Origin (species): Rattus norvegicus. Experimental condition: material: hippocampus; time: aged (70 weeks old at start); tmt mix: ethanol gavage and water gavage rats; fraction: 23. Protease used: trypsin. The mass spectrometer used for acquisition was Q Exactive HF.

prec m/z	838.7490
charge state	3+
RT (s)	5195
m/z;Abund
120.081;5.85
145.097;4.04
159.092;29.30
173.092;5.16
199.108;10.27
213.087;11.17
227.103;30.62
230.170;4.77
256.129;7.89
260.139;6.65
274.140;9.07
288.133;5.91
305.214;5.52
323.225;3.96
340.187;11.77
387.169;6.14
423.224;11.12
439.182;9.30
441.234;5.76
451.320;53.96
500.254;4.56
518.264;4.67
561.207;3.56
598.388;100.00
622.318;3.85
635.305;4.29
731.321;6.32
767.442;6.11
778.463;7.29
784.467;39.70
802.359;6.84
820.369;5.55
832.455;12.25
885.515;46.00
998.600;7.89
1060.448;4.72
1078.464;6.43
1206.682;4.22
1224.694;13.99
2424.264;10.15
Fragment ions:
| m/z | ion |
|---|---|
| 451.320 | y1+ +K[+304.2071] |
| 598.388 | y2+ +F |
| 784.467 | y3+ +W |
| 885.515 | y4+ +T |
| 998.600 | y5+ +I |
| 1224.694 | y7+ +PE |
| 173.092 | b2+ +TA |
| 274.140 | b3+ +T |
| 518.264 | b5+ +ML |
| 820.369 | b8+ +C[+57.0215]AA |
| 1078.464 | b11+ +SGN |
| 767.442 | y3-NH3+ |
| 1206.682 | y7-H2O+ |
| 256.129 | b3-H2O+ |
| 387.169 | b4-H2O+ |
| 500.254 | b5-H2O+ |
| 731.321 | b7-H2O+ |
| 802.359 | b8-H2O+ |
| 1060.448 | b11-H2O+ |
| 145.097 | a2+ |
| 199.108 | int(PE-CO) |
| 213.087 | int(PD) |
| 227.103 | int(PE) |
| 260.139 | int(TW-CO) |
| 288.133 | int(TW) |
| 340.187 | int(PEI) |
| 439.182 | int(PDPE) |
| 441.234 | int(PEIT) |
| 120.081 | Imm-F |
| 159.092 | Imm-W |
| 305.214 | tag ion |
Plausible peptides:
1. TATMLC[+57.0215]AASGNPDPEITWFK[+304.2071]: secure, 99%
Modifications: carbamidomethylation on C6 and a TMTpro tag on K20
Formula: C105[13C]7H173N25[15N]2O34S2
Bond coverage: 11 of 19
Stretches of unproven order: T1-A2, M4-L5, C6-A8, S9-N11, P12-D13, P14-E15